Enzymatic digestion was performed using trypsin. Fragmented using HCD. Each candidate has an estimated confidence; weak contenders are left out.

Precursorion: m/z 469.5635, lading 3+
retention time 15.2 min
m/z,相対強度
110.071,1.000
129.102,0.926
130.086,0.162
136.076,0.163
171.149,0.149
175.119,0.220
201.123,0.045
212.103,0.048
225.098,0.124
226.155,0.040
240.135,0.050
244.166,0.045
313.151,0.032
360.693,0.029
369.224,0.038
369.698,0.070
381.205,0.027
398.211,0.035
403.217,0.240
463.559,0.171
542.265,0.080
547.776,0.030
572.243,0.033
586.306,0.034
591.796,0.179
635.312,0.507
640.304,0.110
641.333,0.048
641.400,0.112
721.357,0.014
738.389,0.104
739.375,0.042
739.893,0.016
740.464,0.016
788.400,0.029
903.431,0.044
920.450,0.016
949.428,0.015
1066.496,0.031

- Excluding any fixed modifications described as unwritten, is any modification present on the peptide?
  No.

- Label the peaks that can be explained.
  175.119 [y1] | 403.217 [y7++] | 920.450 [y8] | 542.265 [y9++] | 591.796 [y10++] | 635.312 [y11++] | 225.098 [b2] | 586.306 [y5-NH3] | 788.400 [y7-NH3] | 903.431 [y8-NH3] | 1066.496 [y9-NH3] | 463.559 [precursor-H2O+++] | 110.071 [H immonium] | 136.076 [Y immonium]

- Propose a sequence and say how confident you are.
  HSVYDTTNRTGR (0.99)

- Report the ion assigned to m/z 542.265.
  mz=542.265; ion=y9++; description=the last 9 residues (YDTTNRTGR), charge 2+

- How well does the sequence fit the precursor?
  We calculate m/z 469.5639, so the error is -0.8 ppm.